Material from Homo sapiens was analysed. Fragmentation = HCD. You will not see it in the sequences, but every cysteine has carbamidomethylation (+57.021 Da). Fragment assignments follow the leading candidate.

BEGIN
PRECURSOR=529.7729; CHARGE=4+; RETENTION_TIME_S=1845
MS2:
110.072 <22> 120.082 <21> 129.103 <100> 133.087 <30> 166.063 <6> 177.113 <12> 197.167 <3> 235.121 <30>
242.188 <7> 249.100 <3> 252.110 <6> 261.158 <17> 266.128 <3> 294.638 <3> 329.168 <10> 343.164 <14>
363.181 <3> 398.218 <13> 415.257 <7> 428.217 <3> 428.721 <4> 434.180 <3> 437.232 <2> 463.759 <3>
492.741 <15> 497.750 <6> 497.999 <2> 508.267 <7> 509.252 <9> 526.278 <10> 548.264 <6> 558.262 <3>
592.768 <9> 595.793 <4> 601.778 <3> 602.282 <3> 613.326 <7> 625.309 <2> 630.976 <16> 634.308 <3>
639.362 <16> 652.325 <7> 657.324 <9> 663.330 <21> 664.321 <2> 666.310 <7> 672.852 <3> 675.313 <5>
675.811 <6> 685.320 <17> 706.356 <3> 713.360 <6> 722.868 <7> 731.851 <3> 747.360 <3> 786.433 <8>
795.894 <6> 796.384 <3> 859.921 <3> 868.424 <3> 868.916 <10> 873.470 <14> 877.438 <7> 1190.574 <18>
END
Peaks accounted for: 261.16: y2 +NK | 398.22: y3 +H | 526.28: y4 +Q | 639.36: y5 +L | 786.43: y6 +F | 873.47: y7 +S | 437.23: y7++ | 1190.57: y10 +GEM | 595.79: y10++ | 652.33: y11++ +I | 877.44: y15++ | 630.98: y16+++ +H | 663.33: y17+++ +P | 497.75: y17++++ | 463.76: b8++ | 795.89: b14++ | 859.92: b15++ +Q | 657.32: b17+++ +HN | 129.10: y1-H2O | 508.27: y4-H2O | 509.25: y4-NH3 | 428.72: y7-NH3++ | 558.26: y9-H2O++ | 868.42: y15-H2O++ | 868.92: y15-NH3++ | 796.38: b7-NH3 | 548.26: b10-NH3++ | 235.12: PH internal | 252.11: HN internal | 266.13: HQ internal | 363.18: PHQ internal | 685.32: PHQGQH internal | 110.07: immonium H | 120.08: immonium F | 498.00: y17++++ M+1
What it could be:
- KPHQGQHIGEMSFLQHNK	99%
Molecular formula: C92H142N30O26S; Monoisotopic mass: 2115.0432 Da; Share of listed intensity explained: 70%; Bonds covered: 12 of 17; From protein: Vascular endothelial growth factor A, long form (VEGFA, P15692); Position in protein: 290-307; Taxon: Homo sapiens; Residues whose order the peaks leave open: Q4-H7, G9-M11